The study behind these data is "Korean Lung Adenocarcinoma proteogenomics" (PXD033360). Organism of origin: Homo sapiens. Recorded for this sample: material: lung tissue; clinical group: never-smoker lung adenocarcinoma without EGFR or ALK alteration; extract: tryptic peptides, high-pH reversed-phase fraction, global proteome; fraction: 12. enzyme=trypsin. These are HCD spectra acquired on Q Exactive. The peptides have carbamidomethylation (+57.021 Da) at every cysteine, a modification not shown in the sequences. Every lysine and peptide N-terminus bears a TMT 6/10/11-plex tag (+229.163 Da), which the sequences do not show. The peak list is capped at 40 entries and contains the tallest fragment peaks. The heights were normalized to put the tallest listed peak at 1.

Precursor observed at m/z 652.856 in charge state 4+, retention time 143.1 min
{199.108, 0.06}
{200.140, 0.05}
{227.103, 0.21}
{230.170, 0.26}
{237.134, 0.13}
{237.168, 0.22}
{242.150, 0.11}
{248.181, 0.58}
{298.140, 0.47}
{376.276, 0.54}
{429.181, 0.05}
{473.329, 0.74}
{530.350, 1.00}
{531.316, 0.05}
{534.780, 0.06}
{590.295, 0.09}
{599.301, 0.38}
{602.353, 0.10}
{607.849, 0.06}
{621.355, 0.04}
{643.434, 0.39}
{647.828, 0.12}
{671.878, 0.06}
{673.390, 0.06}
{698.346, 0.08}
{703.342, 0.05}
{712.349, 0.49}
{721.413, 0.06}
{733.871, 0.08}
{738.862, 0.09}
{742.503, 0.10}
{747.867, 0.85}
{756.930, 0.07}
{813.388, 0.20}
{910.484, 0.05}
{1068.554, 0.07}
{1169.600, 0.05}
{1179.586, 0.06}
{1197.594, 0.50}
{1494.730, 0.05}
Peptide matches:
1. VHVSEEGTEPEAMLQVLGPK (99%)
Molecular formula: C109[13C]8H192N26[15N]2O36S
Theoretical neutral mass: 2607.3984 Da
Explained intensity: 85%
Bond coverage: 12 of 19
Taxon: Homo sapiens
Fragment assignments: 530.350: y3, 747.867: b12++, 473.329: y2, 376.276: y1, 1197.594: b9, 712.349: b11++, 298.140: int(PEA), 643.434: y4, 599.301: b9++, 230.170: cleaved tag, 237.168: y2++, 227.103: int(EP), 813.388: b13++, 237.134: int(HV), 647.828: b10++, 242.150: int(LQ), 742.503: y5, 590.295: b9-H2O++, 738.862: b12-H2O++, 1068.554: b8, 1179.586: b9-H2O, 199.108: int(EP-CO), 534.780: b8++, 429.181: int(PEAM), 1494.730: b12, 1169.600: a9, 910.484: b6, 703.342: b11-H2O++